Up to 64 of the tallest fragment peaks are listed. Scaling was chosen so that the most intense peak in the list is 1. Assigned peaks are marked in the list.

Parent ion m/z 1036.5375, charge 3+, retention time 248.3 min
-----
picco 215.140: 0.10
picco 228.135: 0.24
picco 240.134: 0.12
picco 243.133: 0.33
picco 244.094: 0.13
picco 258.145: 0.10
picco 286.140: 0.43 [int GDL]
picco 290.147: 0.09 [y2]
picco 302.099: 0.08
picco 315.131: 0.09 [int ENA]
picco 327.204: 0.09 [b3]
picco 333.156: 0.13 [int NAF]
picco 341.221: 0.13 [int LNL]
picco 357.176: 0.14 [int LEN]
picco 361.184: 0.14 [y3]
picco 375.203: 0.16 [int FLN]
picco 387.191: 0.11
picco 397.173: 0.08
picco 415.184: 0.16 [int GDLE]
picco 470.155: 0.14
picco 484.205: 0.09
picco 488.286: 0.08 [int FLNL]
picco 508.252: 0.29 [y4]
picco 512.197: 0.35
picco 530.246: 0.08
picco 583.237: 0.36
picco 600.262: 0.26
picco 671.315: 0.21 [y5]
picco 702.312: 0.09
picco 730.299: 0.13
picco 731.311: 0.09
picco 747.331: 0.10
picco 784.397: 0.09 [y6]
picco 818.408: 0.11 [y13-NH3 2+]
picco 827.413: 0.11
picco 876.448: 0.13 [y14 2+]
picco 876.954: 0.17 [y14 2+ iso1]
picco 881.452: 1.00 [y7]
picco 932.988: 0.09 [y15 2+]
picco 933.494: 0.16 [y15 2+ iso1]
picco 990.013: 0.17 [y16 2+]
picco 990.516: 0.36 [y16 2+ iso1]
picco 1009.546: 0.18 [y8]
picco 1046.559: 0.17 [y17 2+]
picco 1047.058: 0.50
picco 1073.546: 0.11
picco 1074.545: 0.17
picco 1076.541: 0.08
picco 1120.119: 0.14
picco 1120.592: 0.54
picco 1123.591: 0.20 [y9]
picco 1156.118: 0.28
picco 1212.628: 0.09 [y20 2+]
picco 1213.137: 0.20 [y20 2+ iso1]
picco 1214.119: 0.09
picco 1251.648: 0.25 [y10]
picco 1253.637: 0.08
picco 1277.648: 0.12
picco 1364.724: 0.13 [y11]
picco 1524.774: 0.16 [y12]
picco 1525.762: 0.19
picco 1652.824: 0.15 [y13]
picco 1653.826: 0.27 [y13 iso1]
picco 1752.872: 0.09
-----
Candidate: (ac)-VKGDLENAFLNLVQC(cam)IQNKPLYFADR
Probability: 98%
Precursor mass error: -0.1 ppm; Share of listed intensity explained: 53%; Protein's organism: Homo sapiens

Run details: Material from Homo sapiens was analysed. The sample: material: cell line; strain: CAOV3. The spectra were recorded with HCD fragmentation.